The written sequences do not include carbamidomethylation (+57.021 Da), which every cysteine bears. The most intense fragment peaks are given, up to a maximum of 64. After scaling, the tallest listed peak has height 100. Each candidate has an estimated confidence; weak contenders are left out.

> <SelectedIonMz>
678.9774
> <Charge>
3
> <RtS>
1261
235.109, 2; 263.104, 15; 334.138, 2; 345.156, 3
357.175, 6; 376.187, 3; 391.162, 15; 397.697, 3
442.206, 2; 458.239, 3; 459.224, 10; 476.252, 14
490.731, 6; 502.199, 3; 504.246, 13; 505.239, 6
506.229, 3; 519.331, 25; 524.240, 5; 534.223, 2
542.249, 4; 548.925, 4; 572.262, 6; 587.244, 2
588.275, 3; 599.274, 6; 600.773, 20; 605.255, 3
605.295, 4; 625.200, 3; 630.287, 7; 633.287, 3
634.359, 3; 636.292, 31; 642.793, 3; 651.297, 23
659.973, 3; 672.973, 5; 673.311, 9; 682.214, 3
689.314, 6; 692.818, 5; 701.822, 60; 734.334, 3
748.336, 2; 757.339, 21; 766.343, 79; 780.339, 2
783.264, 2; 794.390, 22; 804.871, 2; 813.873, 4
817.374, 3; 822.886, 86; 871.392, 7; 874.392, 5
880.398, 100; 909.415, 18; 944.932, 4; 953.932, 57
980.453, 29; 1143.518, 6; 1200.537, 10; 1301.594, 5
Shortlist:
#1 GAFDLETTGYADCDPFKK (prob. 99%)
Mods: only the fixed ones
Chemical formula: C90H131N21O31S
Calculated mass: 2033.9041 Da
Backbone bonds with an ion: 14 of 17
Protein: Cell wall protein ECM33 (BOH78_2174, A0A099P168)
Protein positions: 332-349
Species: Pichia kudriavzevii
Precursor neutral mass: 2033.910 Da
Matched peaks: internal YA = 235.109, internal FD = 263.104, internal AFD = 334.138, internal FDL = 376.187, b4 = 391.162, y6^2 = 397.697, a5 = 476.252, y8^2 = 490.731, b5 = 504.246, y4 = 519.331, y9^2 = 572.262, y10^2 = 600.773, a6 = 605.295, b6 = 633.287, y5 = 634.359, y16^3 = 636.292, y11^2 = 651.297, y17^3 = 659.973, parent-H2O^3 = 672.973, parent-H2O^3 isotope = 673.311, y12-H2O^2 = 692.818, y12^2 = 701.822, b7 = 734.334, y13-H2O^2 = 757.339, y13^2 = 766.343, y6 = 794.390, y14-H2O^2 = 813.873, b8-H2O = 817.374, y14^2 = 822.886, y15-H2O^2 = 871.392, b9-H2O = 874.392, y15^2 = 880.398, y7 = 909.415, y16-H2O^2 = 944.932, y16^2 = 953.932, y8 = 980.453, y9 = 1143.518, y10 = 1200.537, y11 = 1301.594

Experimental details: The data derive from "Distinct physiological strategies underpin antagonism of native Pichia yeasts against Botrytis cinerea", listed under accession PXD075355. The study covers Pichia kudriavzevii and Pichia kluyveri. Experimental condition: material: cells from culture; treatment: mono-culture. The peptides come from proteins digested with trypsin. Run on timsTOF Pro.